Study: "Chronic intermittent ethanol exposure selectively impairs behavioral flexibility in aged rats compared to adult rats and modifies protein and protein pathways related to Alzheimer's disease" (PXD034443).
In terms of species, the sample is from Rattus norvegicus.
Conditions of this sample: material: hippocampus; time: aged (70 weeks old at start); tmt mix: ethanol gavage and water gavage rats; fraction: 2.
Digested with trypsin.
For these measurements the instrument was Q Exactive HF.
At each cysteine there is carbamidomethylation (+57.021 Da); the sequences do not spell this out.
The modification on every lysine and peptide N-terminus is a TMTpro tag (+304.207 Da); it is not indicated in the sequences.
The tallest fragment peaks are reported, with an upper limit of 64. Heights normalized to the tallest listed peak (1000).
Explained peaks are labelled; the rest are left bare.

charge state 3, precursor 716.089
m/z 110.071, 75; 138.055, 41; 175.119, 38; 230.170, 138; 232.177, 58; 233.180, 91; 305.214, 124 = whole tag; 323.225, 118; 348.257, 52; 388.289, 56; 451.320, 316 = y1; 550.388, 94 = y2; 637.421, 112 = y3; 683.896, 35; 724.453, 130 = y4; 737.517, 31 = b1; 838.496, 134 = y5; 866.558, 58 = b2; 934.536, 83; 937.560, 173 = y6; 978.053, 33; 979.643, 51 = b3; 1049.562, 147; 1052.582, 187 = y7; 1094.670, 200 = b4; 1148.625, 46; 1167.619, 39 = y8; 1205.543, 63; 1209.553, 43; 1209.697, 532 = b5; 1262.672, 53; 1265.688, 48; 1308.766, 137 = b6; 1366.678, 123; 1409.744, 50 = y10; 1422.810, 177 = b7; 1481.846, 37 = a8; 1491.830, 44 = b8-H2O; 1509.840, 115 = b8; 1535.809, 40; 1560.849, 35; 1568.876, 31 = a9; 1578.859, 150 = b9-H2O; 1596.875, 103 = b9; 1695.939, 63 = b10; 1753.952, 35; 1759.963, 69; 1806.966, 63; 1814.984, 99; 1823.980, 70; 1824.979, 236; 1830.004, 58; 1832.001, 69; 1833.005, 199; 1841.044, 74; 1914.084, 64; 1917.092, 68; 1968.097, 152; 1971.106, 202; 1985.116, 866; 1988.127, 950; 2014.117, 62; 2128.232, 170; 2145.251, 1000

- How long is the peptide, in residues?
  11 residues long.

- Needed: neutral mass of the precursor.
  The m/z less the proton mass (1.00728), all multiplied by 3, is 2145.245 Da.

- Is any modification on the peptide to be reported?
  Nope.

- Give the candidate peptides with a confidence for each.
  KELDDVNSSVK
Confidence in the match: almost certain, 99%